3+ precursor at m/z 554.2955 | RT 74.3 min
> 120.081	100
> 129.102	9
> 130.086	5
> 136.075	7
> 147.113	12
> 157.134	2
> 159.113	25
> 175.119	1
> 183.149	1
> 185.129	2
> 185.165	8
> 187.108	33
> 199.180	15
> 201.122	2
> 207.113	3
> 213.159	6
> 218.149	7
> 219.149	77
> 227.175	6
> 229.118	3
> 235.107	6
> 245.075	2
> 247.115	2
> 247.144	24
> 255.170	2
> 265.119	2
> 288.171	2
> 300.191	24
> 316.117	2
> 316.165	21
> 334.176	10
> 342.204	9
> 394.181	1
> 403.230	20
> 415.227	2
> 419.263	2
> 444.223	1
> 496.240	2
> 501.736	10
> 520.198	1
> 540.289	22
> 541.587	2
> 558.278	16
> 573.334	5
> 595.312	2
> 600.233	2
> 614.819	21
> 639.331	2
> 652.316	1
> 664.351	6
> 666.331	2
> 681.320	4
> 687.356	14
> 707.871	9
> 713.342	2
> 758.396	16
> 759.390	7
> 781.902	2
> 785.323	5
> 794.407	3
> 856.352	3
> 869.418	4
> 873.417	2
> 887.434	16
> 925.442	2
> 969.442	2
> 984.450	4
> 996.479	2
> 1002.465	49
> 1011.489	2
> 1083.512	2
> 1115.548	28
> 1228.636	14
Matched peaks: {"147.11": "y1 +K", "218.15": "y2 +A", "403.23": "y4 +GQ", "540.29": "y5 +H", "687.36": "y6 +F", "758.40": "y7 +A", "887.43": "y8 +E", "444.22": "y8++", "1002.47": "y9 +D", "501.74": "y9++", "1115.55": "y10 +L", "558.28": "y10++", "1228.64": "y11 +L", "614.82": "y11++", "664.35": "y12++ +V", "707.87": "y13++ +S", "247.14": "b2 +VF", "334.18": "b3 +S", "129.10": "y1-H2O", "130.09": "y1-NH3", "201.12": "y2-NH3", "869.42": "y8-H2O", "984.45": "y9-H2O", "316.17": "b3-H2O", "219.15": "a2", "159.11": "internal SV-CO", "185.17": "internal VL-CO", "187.11": "internal SV", "199.18": "internal LL-CO", "207.11": "internal FS-CO", "213.16": "internal VL", "227.18": "internal LL", "229.12": "internal LD", "235.11": "internal FS", "245.08": "internal DE", "300.19": "internal SVL", "342.20": "internal LLD", "394.18": "internal HGQA", "120.08": "imm(F)"}
Peptide: VFSVLLDEAFHGQAK (99%)
Mods: none
Elemental formula: C77H117N19O22
Theoretical neutral mass: 1659.8621 Da
Precursor mass error: +1.6 ppm
Bonds covered: 12 of 14
Source protein: Glycine N-methyltransferase (A0A7M6UCS4)
Position in protein: 253-267
Protein's organism: Nasonia vitripennis
Order not shown by the fragments: V1-F2, G12-Q13

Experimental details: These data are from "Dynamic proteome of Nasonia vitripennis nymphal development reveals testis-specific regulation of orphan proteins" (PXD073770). The biological material was derived from Nasonia vitripennis. Tissues crushed in liquid nitrogen, lysed in PBS with 0.1% SDS and protease inhibitors; 15 µg short-run SDS-PAGE, single band in-gel reduced, alkylated, trypsin-digested; label-free nanoLC-MS/MS on Q Exactive HF. The proteins had been digested by trypsin. Acquisition was done on Q Exactive HF.